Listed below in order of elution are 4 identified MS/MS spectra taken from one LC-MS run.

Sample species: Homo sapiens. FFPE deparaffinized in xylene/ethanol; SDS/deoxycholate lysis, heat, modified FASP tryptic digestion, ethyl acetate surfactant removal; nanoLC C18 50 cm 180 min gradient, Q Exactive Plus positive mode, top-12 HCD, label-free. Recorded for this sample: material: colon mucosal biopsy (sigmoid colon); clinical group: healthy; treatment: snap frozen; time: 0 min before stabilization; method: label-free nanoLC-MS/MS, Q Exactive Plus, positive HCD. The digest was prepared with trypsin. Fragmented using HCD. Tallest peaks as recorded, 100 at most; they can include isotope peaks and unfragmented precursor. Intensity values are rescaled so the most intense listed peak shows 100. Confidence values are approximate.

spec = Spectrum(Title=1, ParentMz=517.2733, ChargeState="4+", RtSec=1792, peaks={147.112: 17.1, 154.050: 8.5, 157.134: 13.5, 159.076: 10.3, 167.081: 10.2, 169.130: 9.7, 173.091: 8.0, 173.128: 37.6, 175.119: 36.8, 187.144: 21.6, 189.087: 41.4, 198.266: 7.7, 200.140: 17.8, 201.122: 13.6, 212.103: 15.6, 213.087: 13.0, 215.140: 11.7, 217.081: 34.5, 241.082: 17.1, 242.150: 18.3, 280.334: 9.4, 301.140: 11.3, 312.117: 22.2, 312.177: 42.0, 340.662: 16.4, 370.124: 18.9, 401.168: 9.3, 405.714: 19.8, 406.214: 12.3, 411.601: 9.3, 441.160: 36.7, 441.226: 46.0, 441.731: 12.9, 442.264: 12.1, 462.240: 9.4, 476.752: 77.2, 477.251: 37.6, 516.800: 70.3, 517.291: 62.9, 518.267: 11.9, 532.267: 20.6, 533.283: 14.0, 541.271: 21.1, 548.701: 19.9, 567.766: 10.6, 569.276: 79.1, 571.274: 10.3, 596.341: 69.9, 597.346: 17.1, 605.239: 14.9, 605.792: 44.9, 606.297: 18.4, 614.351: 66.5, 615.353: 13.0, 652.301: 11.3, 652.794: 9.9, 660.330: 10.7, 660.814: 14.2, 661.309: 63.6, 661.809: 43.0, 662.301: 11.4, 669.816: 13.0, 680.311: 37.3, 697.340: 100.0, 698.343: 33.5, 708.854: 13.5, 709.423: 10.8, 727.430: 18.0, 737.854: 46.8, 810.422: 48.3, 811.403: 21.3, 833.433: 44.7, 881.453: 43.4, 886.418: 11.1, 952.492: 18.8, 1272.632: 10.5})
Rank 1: AKLEATLQEEAAIQQEHR as its M+1 isotope - very likely
Formula: C87H145N27O31; Neutral mass: 2065.064 Da (M+1 peak)
Ions assigned: y5 (697.340) | y4 (569.276) | y8++ (476.752) | b6-H2O (596.341) | b6 (614.351) | y11-NH3++ (661.309) | y6 (810.422) | y3 (441.226) | y10++ (605.792) | y7 (881.453) | y11-NH3++ iso1 (661.809) | y2 (312.177) | y8++ iso1 (477.251) | y5-NH3 (680.311) | y1 (175.119) | y5 iso1 (698.343) | int(TL-CO) (187.144) | y9++ (541.271) | y9-H2O++ (532.267) | y6++ (405.714) | y8 (952.492) | y10++ iso1 (606.297) | int(LQ) (242.150) | b7 (727.430) | b2 (200.140) | b6-H2O iso1 (597.346) | y5-NH3++ (340.662) | y11-H2O++ (660.814) | y11++ (669.816) | b6 iso1 (615.353) | y6++ iso1 (406.214) | b4 (442.264) | int(TL) (215.140) | b7-H2O (709.423) | int(EEAA) (401.168) | int(AT) (173.091)

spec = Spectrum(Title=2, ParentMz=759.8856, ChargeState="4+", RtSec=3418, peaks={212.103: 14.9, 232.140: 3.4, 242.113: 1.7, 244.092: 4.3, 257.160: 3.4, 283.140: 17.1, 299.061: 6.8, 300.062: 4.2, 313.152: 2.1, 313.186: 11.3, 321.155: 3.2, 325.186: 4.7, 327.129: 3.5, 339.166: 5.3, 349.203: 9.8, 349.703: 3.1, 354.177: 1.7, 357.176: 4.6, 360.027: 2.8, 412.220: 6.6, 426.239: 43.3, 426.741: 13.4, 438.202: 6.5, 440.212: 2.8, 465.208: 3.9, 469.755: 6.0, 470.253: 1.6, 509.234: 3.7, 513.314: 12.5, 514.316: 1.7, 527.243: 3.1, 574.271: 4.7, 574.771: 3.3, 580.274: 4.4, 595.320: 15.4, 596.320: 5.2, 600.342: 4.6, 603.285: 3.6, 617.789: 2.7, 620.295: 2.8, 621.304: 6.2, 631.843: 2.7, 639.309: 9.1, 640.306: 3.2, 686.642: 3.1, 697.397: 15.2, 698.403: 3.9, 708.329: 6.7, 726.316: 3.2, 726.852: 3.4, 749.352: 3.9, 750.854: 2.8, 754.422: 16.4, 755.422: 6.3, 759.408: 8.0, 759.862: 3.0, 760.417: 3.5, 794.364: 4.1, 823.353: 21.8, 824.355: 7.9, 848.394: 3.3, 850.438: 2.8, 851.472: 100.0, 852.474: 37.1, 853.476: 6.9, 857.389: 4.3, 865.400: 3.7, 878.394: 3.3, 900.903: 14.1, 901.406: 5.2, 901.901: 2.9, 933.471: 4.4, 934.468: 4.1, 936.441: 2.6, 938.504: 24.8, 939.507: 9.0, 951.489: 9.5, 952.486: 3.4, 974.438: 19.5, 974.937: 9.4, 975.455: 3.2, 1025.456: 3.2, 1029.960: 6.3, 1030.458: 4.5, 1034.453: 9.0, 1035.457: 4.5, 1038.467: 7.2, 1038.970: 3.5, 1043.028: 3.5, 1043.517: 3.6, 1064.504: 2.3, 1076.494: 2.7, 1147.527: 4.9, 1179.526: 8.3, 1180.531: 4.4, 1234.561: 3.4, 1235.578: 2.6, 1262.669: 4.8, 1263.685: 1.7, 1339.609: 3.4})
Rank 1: ALQPGQPGTTPPQDAAQDPNLSPGPSPAVAR as its M+1 isotope - very likely
Formula: C130H207N39O45; Neutral mass: 3035.513 Da (M+1 peak)
Ions assigned: y9 (851.472) | y9++ (426.239) | y9 iso1 (852.474) | y10 (938.504) | int(QPG) (283.140) | y8 (754.422) | b6 (595.320) | y7 (697.397) | int(PN) (212.103) | y9++ iso1 (426.741) | y5 (513.314) | b3 (313.186) | y7++ (349.203) | b10 (951.489) | y10 iso1 (939.507) | y9 iso2 (853.476) | int(PNLS) (412.220) | y8 iso1 (755.422) | y10++ (469.755) | int(SPGP) (339.166) | b6 iso1 (596.320) | int(PNL) (325.186) | y6 (600.342) | int(PGTT) (357.176) | b10-H2O (933.471) | int(PPQDAA) (580.274) | int(QD) (244.092) | b10-H2O iso1 (934.468) | y7 iso1 (698.403) | int(PPQDA) (509.234) | int(DPN) (327.129) | y21++ (1043.028) | y5++ (257.160) | b10 iso1 (952.486) | y7++ iso1 (349.703) | int(DPNL) (440.212) | b9 (850.438) | y13++ (631.843) | int(SPG) (242.113) | y5 iso1 (514.316) | y10++ iso1 (470.253)

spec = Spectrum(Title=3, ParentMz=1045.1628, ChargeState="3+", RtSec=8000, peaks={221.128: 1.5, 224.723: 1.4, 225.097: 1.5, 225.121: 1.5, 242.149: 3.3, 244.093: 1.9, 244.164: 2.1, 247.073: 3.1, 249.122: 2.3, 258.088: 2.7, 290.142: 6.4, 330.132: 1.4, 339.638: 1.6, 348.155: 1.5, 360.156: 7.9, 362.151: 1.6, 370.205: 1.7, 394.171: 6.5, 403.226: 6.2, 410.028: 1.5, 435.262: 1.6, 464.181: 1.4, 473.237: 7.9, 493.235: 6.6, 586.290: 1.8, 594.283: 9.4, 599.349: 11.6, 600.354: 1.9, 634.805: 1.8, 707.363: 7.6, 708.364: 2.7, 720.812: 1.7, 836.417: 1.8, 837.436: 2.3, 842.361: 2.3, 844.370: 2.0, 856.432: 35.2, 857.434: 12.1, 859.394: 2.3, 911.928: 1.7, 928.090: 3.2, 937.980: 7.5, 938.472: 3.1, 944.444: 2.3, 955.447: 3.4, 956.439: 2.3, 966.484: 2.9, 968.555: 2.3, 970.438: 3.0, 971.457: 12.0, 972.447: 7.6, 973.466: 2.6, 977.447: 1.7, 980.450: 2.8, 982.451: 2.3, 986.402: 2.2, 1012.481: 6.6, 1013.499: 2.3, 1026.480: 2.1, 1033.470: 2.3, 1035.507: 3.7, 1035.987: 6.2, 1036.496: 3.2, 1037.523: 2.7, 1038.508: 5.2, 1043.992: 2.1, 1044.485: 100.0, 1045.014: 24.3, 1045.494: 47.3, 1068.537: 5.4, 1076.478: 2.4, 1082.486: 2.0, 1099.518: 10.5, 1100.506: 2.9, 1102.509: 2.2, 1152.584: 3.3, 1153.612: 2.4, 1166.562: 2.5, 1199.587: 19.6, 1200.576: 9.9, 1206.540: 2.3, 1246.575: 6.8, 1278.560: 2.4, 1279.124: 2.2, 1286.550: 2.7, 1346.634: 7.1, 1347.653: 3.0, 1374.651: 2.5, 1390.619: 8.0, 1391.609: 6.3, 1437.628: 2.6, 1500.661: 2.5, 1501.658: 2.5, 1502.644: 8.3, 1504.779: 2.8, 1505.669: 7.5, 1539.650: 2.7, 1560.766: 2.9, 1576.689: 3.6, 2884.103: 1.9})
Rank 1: LQETSNWLLSQQQADGSFQDPC[+57.0215]PVLDR as its M+1 isotope - very likely
Formula: C134H206N38O47S; Neutral mass: 3132.467 Da (M+1 peak)
Ions assigned: y7 (856.432) | y7 iso1 (857.434) | y8 (971.457) | y5 (599.349) | y9 (1099.518) | y12 (1390.619) | y17-NH3++ (972.447) | y13 (1505.669) | y10 (1246.575) | y2 (290.142) | y3 (403.226) | b9-NH3 (1068.537) | y14 (1576.689) | b8-NH3 (955.447) | b2 (242.149) | y25-NH3++ (1437.628) | y26-NH3++ (1501.658) | b7-NH3 (842.361) | b7 (859.394) | y15-NH3++ (844.370) | y9-NH3 (1082.486) | y5 iso1 (600.354) | int(ADG) (244.093) | b2-NH3 (225.121)

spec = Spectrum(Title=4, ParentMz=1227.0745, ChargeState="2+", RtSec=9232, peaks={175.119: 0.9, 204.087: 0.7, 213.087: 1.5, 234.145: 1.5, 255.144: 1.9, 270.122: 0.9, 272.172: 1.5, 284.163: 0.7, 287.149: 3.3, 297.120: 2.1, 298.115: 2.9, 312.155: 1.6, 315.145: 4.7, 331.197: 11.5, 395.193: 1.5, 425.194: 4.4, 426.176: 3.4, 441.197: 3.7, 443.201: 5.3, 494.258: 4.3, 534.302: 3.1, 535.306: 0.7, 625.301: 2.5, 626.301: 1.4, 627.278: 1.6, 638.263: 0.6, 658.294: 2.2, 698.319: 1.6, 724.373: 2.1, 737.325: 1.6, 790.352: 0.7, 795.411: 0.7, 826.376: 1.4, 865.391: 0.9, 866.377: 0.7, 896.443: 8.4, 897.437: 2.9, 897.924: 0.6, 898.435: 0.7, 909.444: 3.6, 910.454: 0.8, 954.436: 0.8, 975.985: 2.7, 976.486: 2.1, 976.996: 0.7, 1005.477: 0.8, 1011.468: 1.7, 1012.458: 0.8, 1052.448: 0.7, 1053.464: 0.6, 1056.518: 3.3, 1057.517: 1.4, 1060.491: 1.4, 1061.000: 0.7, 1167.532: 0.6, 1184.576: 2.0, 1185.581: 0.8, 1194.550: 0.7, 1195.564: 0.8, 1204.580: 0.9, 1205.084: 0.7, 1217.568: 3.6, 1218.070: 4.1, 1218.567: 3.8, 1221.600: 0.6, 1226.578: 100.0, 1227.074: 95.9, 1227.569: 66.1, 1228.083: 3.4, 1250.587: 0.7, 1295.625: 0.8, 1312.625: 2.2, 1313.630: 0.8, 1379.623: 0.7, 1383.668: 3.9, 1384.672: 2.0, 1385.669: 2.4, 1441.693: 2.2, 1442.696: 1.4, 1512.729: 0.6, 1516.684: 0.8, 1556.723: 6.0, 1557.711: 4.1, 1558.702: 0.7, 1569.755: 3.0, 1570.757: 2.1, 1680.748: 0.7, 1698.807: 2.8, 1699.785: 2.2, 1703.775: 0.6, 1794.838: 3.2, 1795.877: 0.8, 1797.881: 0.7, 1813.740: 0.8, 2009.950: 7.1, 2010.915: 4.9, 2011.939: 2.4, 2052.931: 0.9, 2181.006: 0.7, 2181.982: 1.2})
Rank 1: QWQPDVEWAQQFGGAVMYPSK as its M+1 isotope - very likely
Formula: C113H158N28O32S; Neutral mass: 2452.134 Da (M+1 peak)
Ions assigned: precursor++ (1226.578) | precursor++ iso1 (1227.074) | precursor++ iso2 (1227.569) | y3 (331.197) | y18 (2009.950) | b3 (443.201) | b2 (315.145) | b3-H2O (425.194) | y4 (494.258) | precursor-H2O++ iso1 (1218.070) | y13 (1383.668) | precursor-H2O++ iso2 (1218.567) | int(PDVE) (441.197) | y9 (909.444) | precursor-H2O++ (1217.568) | b3-NH3 (426.176) | a2 (287.149) | y10 (1056.518) | y14 (1569.755) | b2-NH3 (298.115) | y15 (1698.807) | y5 (625.301) | y13 iso2 (1385.669) | y12 (1312.625) | y6 (724.373) | y14 iso1 (1570.757) | y13 iso1 (1384.672) | y11 (1184.576) | b6-NH3 (737.325) | int(PDVEW) (627.278) | int(PDV) (312.155) | int(PD) (213.087) | y2 (234.145) | y10 iso1 (1057.517) | y5 iso1 (626.301) | y19-H2O++ (1060.491) | b7-H2O (865.391) | y9 iso1 (910.454) | y12-NH3 (1295.625) | y18++ (1005.477) | y12 iso1 (1313.630) | y11 iso1 (1185.581) | b7-NH3 (866.377) | b11-NH3 (1379.623) | y19-H2O++ iso1 (1061.000) | y7 (795.411) | y16 (1797.881) | b8-NH3 (1052.448) | y11-NH3 (1167.532) | b5-NH3 (638.263)